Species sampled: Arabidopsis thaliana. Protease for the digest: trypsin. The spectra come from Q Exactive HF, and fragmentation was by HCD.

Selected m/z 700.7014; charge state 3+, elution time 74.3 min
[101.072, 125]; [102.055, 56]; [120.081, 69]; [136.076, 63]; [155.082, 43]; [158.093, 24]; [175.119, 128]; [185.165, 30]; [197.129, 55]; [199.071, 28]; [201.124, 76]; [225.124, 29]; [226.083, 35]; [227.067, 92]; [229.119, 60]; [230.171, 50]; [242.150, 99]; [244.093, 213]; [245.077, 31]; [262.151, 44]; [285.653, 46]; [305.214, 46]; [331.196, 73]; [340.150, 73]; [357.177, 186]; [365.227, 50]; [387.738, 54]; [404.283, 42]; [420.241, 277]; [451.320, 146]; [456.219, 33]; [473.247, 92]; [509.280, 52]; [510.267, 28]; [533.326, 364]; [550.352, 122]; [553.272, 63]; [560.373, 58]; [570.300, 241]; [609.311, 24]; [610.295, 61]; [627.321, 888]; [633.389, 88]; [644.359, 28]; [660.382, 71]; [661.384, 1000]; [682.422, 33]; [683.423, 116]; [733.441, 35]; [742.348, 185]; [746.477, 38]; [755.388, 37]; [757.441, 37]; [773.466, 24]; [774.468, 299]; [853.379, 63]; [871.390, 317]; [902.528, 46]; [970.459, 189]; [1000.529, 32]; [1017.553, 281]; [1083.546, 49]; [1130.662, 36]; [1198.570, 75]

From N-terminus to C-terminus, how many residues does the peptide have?
The peptide is 16 residues long.

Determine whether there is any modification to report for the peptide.
Yes, it carries a TMTpro tag on the N-terminus.

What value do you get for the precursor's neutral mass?
The calculation (m/z − 1.00728) × 3 returns 2099.082 Da.

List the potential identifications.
{"(tmtpro)-DLQLQDLVEDGPPNSR": 0.99}

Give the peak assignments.
101.072 [immonium Q] | 102.055 [immonium E] | 155.082 [int(GP)] | 158.093 [y1-NH3] | 175.119 [y1] | 201.124 [int(DL-CO)] | 227.067 [int(ED-H2O)] | 229.119 [int(DL)] | 242.150 [int(LQ)] | 244.093 [int(QD)] | 245.077 [int(ED)] | 262.151 [y2] | 285.653 [y5²⁺] | 305.214 [tag ion] | 357.177 [int(LQD)] | 420.241 [b1] | 456.219 [y4-NH3] | 473.247 [y4] | 533.326 [b2] | 553.272 [y5-NH3] | 570.300 [y5] | 609.311 [y6-H2O] | 610.295 [y6-NH3] | 627.321 [y6] | 633.389 [a3] | 644.359 [b3-NH3] | 661.384 [b3] | 742.348 [y7] | 746.477 [a4] | 757.441 [b4-NH3] | 774.468 [b4] | 853.379 [y8-H2O] | 871.390 [y8] | 902.528 [b5] | 970.459 [y9] | 1000.529 [b6-NH3] | 1017.553 [b6] | 1083.546 [y10] | 1198.570 [y11]